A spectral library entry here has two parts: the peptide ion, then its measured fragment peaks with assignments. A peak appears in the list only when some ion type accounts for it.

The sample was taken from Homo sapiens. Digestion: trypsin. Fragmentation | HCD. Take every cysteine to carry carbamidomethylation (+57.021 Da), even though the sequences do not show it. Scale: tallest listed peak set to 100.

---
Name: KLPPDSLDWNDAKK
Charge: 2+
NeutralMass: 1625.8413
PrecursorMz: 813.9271
mz: [129.103, 130.087, 147.113, 200.140, 224.176, 242.186, 275.209, 310.140, 346.245, 625.285, 644.813, 684.335, 684.832, 693.339, 761.398, 876.419, 1076.530, 1288.620, 1385.672]
rel_int: [41, 4, 7, 4, 2, 3, 3, 2, 5, 4, 9, 4, 5, 100, 5, 3, 4, 9, 11]
assignment: ["y1-H2O", "y1-NH3", "y1", "int. AK", "b2-H2O", "b2", "y2", "int. PPD", "y3", "int. PPDSLD", "y11^2", "y12-H2O^2", "y12-NH3^2", "y12^2", "y6", "y7", "y9", "y11", "y12"]
Certainty: very high

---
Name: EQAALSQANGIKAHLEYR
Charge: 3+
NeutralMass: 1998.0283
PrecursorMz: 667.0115
mz: [175.118, 240.097, 241.080, 258.108, 311.134, 329.145, 382.171, 458.746, 495.255, 543.796, 600.819, 636.339, 691.362, 691.849, 700.367, 735.373, 743.883, 788.388, 791.421, 791.914, 800.424, 827.437, 835.942, 862.449, 871.461, 916.482, 1086.592, 1200.619, 1271.667]
rel_int: [5, 46, 5, 11, 77, 3, 35, 3, 3, 3, 8, 21, 4, 9, 10, 12, 100, 19, 3, 6, 48, 3, 29, 8, 44, 23, 11, 8, 6]
assignment: ["y1", "b2-H2O", "b2-NH3", "b2", "b3-H2O", "b3", "b4-H2O", "y7^2", "b5-H2O", "y9^2", "y10^2", "y11^2", "y12-H2O^2", "y12-NH3^2", "y12^2", "y13-NH3^2", "y13^2", "y6", "y14-H2O^2", "y14-NH3^2", "y14^2", "y15-NH3^2", "y15^2", "y16-H2O^2", "y16^2", "y7", "y9", "y10", "y11"]
Certainty: high

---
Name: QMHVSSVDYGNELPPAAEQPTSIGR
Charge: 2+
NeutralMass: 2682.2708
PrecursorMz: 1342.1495
mz: [110.073, 232.143, 397.171, 630.366, 758.424, 887.466, 958.507, 1126.600, 1223.650, 1333.147, 1336.731, 1443.649, 1636.841, 1799.911, 1914.938]
rel_int: [3, 6, 6, 21, 5, 5, 6, 12, 100, 16, 16, 13, 12, 7, 7]
assignment: ["immonium H", "y2", "b3", "y6", "y7", "y8", "y9", "y11", "y12", "parent-H2O^2", "y13", "b13-NH3", "y16", "y17", "y18"]
Certainty: very high